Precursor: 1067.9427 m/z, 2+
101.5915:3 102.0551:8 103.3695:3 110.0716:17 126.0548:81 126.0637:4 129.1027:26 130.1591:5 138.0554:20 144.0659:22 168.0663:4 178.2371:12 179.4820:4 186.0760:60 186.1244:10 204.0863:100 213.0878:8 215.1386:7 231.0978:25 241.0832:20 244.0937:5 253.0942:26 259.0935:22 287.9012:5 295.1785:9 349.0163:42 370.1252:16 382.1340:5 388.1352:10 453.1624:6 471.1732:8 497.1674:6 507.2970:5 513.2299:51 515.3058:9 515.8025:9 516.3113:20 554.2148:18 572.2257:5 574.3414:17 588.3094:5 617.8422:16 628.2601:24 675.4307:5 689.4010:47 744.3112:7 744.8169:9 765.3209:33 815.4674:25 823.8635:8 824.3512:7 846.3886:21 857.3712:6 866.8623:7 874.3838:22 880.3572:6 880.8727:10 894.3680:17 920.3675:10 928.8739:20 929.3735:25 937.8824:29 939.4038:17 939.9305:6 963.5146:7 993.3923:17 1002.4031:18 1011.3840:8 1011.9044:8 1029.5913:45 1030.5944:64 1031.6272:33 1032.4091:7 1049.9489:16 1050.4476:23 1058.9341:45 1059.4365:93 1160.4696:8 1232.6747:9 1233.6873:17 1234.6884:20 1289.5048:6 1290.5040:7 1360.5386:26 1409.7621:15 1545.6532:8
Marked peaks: [(513.2299, "y4"), (628.2601, "y5"), (765.3209, "y6"), (894.3680, "y7"), (1160.4696, "y9"), (1289.5048, "y10"), (1360.5386, "y11"), (744.8169, "y12 2+"), (1545.6532, "y13"), (823.8635, "y14 2+"), (874.3838, "y15 2+"), (259.0935, "b2"), (388.1352, "b3"), (846.3886, "b8"), (880.3572, "b15 2+"), (937.8824, "b16 2+"), (1002.4031, "b17 2+"), (241.0832, "b2-H2O"), (370.1252, "b3-H2O"), (471.1732, "b4-H2O"), (572.2257, "b5-H2O"), (928.8739, "b16-H2O 2+"), (929.3735, "b16-NH3 2+"), (993.3923, "b17-H2O 2+"), (102.0551, "a1"), (231.0978, "a2"), (1058.9341, "precursor-H2O 2+"), (1059.4365, "precursor-NH3 2+"), (497.1674, "internal-DHDE"), (110.0716, "H immonium"), (1290.5040, "y10 isotope")]
Sequence: EEETTGKAEEHEHDHDEL (99%)
Monoisotopic mass: 2133.8723 Da; Precursor mass error: -0.7 ppm; Matched intensity: 39%; Backbone bonds with an ion: 15 of 17; Source protein: Calreticulin (LOC103507061, A0A3Q0IT49); Protein positions: 362-379; Taxon: Diaphorina citri; Order not shown by the fragments: E10-H11

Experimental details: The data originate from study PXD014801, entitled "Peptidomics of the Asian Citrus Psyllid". Derived from Diaphorina citri. Peptides extracted with phenol, chloroform/methanol or TCA/acetone methods, separated by centrifugal ultrafiltration, desalted, and analysed by high-resolution LC-MS/MS on an Orbitrap Fusion Lumos. Protease: none. The mass spectrometer was Orbitrap Fusion Lumos.